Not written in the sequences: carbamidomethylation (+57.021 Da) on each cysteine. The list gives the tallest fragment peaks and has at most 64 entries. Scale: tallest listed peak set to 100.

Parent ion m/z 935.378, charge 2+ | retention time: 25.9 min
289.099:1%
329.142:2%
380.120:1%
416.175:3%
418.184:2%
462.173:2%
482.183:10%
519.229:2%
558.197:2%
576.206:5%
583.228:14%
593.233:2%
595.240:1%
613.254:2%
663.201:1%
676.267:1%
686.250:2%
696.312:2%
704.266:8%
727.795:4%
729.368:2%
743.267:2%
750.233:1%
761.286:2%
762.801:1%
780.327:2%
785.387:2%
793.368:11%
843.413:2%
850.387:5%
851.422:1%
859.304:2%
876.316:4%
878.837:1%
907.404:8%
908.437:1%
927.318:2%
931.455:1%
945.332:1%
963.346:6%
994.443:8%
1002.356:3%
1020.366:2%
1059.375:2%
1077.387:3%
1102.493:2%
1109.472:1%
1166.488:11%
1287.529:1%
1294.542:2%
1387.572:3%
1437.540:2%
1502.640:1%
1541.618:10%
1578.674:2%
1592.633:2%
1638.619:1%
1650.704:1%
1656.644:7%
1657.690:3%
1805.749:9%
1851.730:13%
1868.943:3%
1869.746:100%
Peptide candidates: {"GGVDSCQGDSGGPLTCM(ox)R": "high, 99%"}
Formula: C70H116N24O30S3
Explained intensity: 82%
Bond coverage: 13 of 17
Residues whose order the peaks leave open: G1-V3, C16-R18
Fragment matches: 1869.746 -> precursor | 583.228 -> y(4) | 1166.488 -> y(11) | 793.368 -> y(6) | 482.183 -> y(3) | 1541.618 -> y(14) | 704.266 -> b(7) | 994.443 -> y(9) | 907.404 -> y(8) | 1656.644 -> y(15) | 963.346 -> b(10) | 850.387 -> y(7) | 576.206 -> b(6) | 876.316 -> b(9) | 727.795 -> y(13)²⁺ | 1002.356 -> b(11)-H2O | 416.175 -> b(5) | 1077.387 -> b(12) | 1294.542 -> y(12) | 761.286 -> b(8) | 729.368 -> y(6)-CH4SO | 696.312 -> y(5) | 1437.540 -> y(13)-NH3 | 1020.366 -> b(11) | 1102.493 -> y(11)-CH4SO | 418.184 -> y(3)-CH4SO | 558.197 -> b(6)-H2O | 1059.375 -> b(12)-H2O | 519.229 -> y(4)-CH4SO | 743.267 -> b(8)-H2O | 1592.633 -> y(15)-CH4SO | 859.304 -> b(9)-NH3 | 329.142 -> b(4) | 843.413 -> y(8)-CH4SO | 686.250 -> b(7)-H2O | 945.332 -> b(10)-H2O | 1287.529 -> b(14) | 1109.472 -> y(10) | 676.267 -> a(7) | 1638.619 -> y(15)-H2O | 762.801 -> y(14)-NH3²⁺

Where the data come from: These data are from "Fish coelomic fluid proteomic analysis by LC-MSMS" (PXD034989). Proteins were proteolysed with trypsin. The spectra were recorded on timsTOF Pro.